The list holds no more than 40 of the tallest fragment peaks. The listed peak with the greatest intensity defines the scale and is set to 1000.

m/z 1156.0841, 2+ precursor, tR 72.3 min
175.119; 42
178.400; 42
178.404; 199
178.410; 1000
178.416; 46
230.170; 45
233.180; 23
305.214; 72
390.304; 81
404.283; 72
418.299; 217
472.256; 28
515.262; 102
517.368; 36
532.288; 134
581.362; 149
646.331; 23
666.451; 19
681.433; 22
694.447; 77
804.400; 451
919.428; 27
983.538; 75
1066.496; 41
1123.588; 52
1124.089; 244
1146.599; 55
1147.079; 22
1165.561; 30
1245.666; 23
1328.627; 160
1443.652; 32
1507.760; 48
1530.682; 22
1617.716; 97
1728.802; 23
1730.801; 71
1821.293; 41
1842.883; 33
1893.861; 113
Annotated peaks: 175.119 -> y1 +R; 532.288 -> y4 +PPY; 646.331 -> y5 +N; 804.400 -> y7 +GT; 919.428 -> y8 +D; 1066.496 -> y9 +F; 1165.561 -> y10 +V; 1328.627 -> y11 +Y; 1443.652 -> y12 +D; 1530.682 -> y13 +S; 1617.716 -> y14 +S; 1730.801 -> y15 +I; 1893.861 -> y16 +Y; 418.299 -> b1 +[+304.2071]-I; 581.362 -> b2 +Y; 694.447 -> b3 +I; 983.538 -> b6 +SSD; 1146.599 -> b7 +Y; 1245.666 -> b8 +V; 1507.760 -> b10 +FD; 515.262 -> y4-NH3; 390.304 -> a1; 666.451 -> a3; 1147.079 -> parent-H2O 2+; 305.214 -> tag ion
Suggested sequence: [+304.2071]-IYISSDYVFDGTNPPYR (99%)
Modifications: a TMTpro tag on the N-terminus
Theoretical neutral mass: 2310.1493 Da
Precursor error: +1.9 ppm
Cleavages seen: 13 of 16
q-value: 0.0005
Protein: Methionine adenosyltransferase 2 subunit beta (MAT2B, Q9NZL9)
Residues: 132-148
Protein's organism: Homo sapiens
Precursor neutral mass: 2310.154 Da
Peptide ends: one end was not made by the enzyme
Order not shown by the fragments: G11-T12, P14-Y16

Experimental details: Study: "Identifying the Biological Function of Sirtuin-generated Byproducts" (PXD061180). The sample was taken from Homo sapiens. Sample details: strain: HCT116; material: cell lysate; extract: soluble fraction after 48-58 °C heat gradient; multiplexed treatments: water control, O-acetyl-ADP-ribose, ADP-ribose, nicotinamide, NAD, AMP (1 mM each). The proteins had been digested by trypsin. The spectra come from Orbitrap Fusion Lumos, and fragmentation was by HCD.